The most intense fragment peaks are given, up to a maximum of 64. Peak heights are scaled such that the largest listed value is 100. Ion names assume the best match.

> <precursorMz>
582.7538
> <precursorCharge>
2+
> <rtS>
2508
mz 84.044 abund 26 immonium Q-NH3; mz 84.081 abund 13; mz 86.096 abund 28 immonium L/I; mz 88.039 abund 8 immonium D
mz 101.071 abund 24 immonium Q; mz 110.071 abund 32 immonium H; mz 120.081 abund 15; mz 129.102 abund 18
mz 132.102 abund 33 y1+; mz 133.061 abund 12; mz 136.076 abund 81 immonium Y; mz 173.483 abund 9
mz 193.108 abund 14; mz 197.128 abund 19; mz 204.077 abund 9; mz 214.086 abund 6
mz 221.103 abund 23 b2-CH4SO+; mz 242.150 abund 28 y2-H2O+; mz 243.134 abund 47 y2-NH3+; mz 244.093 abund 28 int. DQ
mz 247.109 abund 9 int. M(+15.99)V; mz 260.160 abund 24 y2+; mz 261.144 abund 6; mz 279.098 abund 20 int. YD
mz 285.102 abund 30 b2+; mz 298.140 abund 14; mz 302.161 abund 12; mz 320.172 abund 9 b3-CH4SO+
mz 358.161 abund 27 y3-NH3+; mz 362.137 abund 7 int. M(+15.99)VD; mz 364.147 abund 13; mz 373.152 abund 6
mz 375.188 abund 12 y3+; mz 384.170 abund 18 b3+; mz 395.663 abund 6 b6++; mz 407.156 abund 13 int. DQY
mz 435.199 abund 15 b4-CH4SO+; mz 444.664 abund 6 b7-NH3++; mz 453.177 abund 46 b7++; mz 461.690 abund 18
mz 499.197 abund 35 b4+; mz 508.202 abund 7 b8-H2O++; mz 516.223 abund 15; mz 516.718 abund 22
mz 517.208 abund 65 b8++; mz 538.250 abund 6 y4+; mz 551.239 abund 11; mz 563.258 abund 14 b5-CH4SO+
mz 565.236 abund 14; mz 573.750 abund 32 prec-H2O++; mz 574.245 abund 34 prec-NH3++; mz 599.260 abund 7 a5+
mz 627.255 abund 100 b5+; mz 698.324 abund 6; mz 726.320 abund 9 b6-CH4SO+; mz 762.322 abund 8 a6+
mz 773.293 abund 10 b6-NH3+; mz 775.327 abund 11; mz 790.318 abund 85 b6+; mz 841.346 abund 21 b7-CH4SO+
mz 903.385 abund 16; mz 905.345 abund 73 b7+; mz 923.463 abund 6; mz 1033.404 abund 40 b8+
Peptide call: HM(+15.99)VDQYDQL
Estimated probability: 99%
Order taken from the database: H1-M2

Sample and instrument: Sampled organism(s): Homo sapiens. Recorded for this sample: run type: fraction series; strain: SK-N-MC expressing HLA-A*02:01; material: cells; health: Ewing sarcoma; treatment: interferon gamma; dose: 100 IU/mL; time: 24 h; extract: HLA class I peptides (bb7.2 immunoprecipitation); fraction: 6. The peptides were measured without protease digestion. MS/MS on Orbitrap Fusion, fragmentation by HCD.